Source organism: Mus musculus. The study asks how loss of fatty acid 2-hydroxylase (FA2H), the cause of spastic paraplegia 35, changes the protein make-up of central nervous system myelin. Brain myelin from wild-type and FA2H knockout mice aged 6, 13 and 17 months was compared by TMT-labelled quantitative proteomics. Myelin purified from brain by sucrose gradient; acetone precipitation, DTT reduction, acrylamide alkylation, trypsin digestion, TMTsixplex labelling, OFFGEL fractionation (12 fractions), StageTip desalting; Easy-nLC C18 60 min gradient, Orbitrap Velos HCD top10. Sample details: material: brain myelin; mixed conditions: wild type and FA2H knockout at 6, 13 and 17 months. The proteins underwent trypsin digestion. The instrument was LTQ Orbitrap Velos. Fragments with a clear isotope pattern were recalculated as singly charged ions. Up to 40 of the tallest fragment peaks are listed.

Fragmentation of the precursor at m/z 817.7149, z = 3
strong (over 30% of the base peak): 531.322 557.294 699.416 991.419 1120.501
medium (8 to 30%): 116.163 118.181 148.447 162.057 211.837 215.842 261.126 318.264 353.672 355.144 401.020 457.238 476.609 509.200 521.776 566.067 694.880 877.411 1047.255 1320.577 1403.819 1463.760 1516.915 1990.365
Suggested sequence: [Acetyl]-MK[TMT6plex]PAMETAAEENTEQSQER
Confidence: 90%
Modifications: acetylation on the N-terminus and a TMT 6/10/11-plex tag on K2
Formula: C96[13C]4H164N27[15N]O39S2
Calculated monoisotopic mass: 2450.1256 Da
Mass error: -1.1 ppm
Cleavages seen: 5 of 18
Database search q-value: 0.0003
Protein match: Neuronal membrane glycoprotein M6-b (Gpm6b, P35803)
Taxon: Mus musculus
Neutral mass: 2450.123 Da
Order not fixed by the main ion series: M1-K2, P3-A4, M5-A8, A9-E10, E11-N12, T13-R19
Matched peaks: 521.776 (b7-18^2) | 531.322 (b2) | 557.294 (b8-18^2) | 699.416 (b4) | 877.411 (y7) | 1120.501 (y9) | 1320.577 (y11)